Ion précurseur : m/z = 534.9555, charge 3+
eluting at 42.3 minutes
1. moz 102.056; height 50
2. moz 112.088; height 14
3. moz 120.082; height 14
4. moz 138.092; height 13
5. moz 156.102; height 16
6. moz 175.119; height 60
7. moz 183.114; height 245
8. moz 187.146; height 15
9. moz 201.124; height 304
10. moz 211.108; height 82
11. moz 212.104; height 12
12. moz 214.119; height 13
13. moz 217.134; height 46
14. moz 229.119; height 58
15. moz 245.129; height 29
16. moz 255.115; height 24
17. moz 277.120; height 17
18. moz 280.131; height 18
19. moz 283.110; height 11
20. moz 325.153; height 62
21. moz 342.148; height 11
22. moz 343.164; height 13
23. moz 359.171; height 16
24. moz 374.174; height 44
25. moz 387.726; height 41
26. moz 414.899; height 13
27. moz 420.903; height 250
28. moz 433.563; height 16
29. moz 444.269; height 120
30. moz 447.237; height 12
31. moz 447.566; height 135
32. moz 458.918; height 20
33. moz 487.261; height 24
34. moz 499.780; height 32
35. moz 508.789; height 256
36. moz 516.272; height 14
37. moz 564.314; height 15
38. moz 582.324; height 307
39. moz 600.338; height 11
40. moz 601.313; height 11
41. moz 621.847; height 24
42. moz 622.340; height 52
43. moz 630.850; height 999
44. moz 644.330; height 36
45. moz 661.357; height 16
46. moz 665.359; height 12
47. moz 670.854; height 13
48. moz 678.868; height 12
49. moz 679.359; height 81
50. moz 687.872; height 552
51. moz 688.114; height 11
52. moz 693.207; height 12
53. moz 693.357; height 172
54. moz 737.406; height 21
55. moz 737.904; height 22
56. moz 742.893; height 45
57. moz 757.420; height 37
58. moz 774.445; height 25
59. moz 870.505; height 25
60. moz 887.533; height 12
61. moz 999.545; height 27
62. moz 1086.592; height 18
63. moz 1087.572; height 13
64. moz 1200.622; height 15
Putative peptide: EVNPFEIIQAMRR
How sure: 99%
Calculated monoisotopic mass: 1601.8348 Da
Precursor mass error: +6.2 ppm
Matched intensity: 82%
Backbone bonds with an ion: 9 of 12
Residues the ladder does not order: Q9-R12
Fragment annotation:
mz,ion
102.056,a1
112.088,R-NH3 immonium
120.082,F immonium
175.119,y1
201.124,a2
211.108,b2-H2O
212.104,internal NP
214.119,internal VN
217.134,internal PF-CO
229.119,b2
245.129,internal PF
277.120,internal FE
325.153,b3-H2O
343.164,b3
359.171,internal NPF
374.174,internal PFE
387.726,y6^2
420.903,y10^3
444.269,y7^2
458.918,y11^3
487.261,internal PFEI
499.780,y8-H2O^2
508.789,y8^2
516.272,y4-NH3
582.324,y9^2
600.338,internal PFEII
621.847,y10-H2O^2
622.340,y10-NH3^2
630.850,y10^2
644.330,y5-NH3
661.357,y5
678.868,y11-H2O^2
679.359,y11-NH3^2
687.872,y11^2
737.406,y12^2
737.904,y12^2+i
757.420,y6-NH3
774.445,y6
870.505,y7-NH3
887.533,y7
999.545,y8-NH3

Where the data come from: In terms of species, the sample is from Desulfofundulus sp. TPOSR. Conditions of this sample: strain: TPOSR (DSM 110707); genome: GCF_011393055.1; material: cells; treatment: lactate (20 mM) as electron donor; time: mid-exponential phase. The digesting enzyme was trypsin. Instrument used: Orbitrap Exploris 480. Fragmentation used: HCD.